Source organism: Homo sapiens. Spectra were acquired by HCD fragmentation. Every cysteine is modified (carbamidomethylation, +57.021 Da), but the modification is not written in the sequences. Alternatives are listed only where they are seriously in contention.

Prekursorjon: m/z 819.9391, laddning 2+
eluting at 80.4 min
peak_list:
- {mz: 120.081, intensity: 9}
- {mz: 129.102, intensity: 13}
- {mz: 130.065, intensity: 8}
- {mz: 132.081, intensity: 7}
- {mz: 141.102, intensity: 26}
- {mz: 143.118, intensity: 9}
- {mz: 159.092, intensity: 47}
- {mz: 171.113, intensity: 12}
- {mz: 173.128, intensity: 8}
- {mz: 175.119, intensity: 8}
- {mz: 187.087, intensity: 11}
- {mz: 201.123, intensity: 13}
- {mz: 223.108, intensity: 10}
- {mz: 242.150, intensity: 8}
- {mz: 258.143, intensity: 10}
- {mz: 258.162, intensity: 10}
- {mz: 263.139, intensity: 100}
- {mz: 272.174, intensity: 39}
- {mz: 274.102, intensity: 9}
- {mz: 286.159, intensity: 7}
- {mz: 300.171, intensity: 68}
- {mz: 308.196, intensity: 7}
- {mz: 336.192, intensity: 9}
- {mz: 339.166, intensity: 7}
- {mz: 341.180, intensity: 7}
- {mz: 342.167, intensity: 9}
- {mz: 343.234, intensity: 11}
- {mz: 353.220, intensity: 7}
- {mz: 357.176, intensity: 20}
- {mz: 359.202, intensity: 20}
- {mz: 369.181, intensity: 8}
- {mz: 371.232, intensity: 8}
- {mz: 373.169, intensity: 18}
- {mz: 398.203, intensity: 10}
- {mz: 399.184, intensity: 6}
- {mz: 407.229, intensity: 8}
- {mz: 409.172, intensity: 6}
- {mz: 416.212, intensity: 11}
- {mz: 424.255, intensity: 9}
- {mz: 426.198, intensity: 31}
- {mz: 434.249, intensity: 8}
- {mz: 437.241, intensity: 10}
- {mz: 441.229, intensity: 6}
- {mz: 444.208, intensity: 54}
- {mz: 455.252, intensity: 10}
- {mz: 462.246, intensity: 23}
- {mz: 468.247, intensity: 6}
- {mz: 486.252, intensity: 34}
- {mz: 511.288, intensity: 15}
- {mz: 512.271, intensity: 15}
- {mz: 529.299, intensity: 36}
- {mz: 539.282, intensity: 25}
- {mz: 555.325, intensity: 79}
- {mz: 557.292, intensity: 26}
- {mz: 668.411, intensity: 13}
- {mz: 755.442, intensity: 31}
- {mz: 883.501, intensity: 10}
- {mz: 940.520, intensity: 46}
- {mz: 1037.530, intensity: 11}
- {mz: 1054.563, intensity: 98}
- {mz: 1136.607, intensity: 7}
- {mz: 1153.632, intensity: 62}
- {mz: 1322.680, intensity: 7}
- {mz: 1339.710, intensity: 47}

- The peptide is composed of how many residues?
  A total of 14 residues.

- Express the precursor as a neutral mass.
  The expression (m/z − 1.00728) × 2 evaluates to 1637.864 Da.

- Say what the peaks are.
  [(175.119, "y1"), (272.174, "y2"), (359.202, "y3"), (555.325, "y5"), (668.411, "y6"), (755.442, "y7"), (883.501, "y8"), (940.520, "y9"), (1054.563, "y10"), (1153.632, "y11"), (1339.710, "y12"), (300.171, "b2"), (486.252, "b3"), (462.246, "y9-NH3++"), (1037.530, "y10-NH3"), (1136.607, "y11-NH3"), (1322.680, "y12-NH3"), (173.128, "SL-CO internal"), (201.123, "SL internal"), (373.169, "WW internal"), (159.092, "immonium W")]

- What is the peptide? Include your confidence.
    LWWVNGQSLPVSPR: 0.99

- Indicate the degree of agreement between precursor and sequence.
  The mass error is -2.5 ppm, as the calculated m/z is 819.9412.

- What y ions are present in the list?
  y1, y2, y3, y5, y6, y7, y8, y9, y10, y11 and y12.

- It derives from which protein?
  Cell adhesion molecule CEACAM5 (CEACAM5, P06731), residues 533 to 546; it is shared, with other genes numbering 2.